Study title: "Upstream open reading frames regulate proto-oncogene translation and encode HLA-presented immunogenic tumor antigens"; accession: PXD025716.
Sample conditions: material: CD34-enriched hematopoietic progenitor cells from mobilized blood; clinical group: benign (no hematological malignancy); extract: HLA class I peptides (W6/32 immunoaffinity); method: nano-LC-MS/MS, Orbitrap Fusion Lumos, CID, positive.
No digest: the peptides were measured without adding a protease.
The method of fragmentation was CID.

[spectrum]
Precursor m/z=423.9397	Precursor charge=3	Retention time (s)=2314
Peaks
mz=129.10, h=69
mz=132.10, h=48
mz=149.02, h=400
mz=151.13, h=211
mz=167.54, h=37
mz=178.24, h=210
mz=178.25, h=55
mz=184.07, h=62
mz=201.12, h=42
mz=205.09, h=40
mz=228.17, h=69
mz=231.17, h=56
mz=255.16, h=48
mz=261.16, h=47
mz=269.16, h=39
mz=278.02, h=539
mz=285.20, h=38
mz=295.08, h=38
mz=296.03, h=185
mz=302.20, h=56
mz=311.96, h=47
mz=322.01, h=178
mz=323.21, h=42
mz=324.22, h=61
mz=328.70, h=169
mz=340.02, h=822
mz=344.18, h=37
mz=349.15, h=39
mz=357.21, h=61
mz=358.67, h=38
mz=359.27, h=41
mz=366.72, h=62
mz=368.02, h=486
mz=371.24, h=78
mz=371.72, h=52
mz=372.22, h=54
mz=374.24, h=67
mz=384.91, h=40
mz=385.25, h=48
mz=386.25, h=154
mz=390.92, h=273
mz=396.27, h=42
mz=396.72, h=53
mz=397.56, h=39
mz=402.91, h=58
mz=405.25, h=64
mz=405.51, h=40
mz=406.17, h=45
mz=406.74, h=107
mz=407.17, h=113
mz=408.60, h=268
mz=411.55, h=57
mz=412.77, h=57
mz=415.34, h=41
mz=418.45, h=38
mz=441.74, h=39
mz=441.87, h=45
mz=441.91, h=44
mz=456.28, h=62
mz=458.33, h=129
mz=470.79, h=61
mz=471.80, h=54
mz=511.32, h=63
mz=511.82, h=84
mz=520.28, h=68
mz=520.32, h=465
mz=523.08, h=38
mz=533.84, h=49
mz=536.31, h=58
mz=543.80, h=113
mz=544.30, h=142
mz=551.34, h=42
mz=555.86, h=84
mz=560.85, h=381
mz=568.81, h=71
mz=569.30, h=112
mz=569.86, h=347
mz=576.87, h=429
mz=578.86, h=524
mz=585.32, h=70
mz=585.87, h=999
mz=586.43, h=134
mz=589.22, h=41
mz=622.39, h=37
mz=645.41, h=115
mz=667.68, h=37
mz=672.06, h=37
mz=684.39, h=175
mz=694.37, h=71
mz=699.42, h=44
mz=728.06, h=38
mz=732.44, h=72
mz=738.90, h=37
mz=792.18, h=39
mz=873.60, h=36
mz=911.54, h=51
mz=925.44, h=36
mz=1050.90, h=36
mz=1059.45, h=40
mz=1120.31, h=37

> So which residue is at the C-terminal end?
Leucine or isoleucine, L/I.

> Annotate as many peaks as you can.
132.10: y1 +L
231.17: y2 +V
359.27: y3 +K
458.33: y4 +V
586.43: y5 +K
585.87: y10++
390.92: y10+++
269.16: b5++
684.39: b6 +F
406.74: b7++ +K
911.54: b8 +V
456.28: b8++
520.32: b9++ +K
569.86: b10++ +V
285.20: y5-NH3++
576.87: y10-H2O++
511.32: b9-H2O++
511.82: b9-NH3++
560.85: b10-H2O++
585.32: int. PRSPF

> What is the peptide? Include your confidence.
VPRSPFKVKVL
Probability: 99%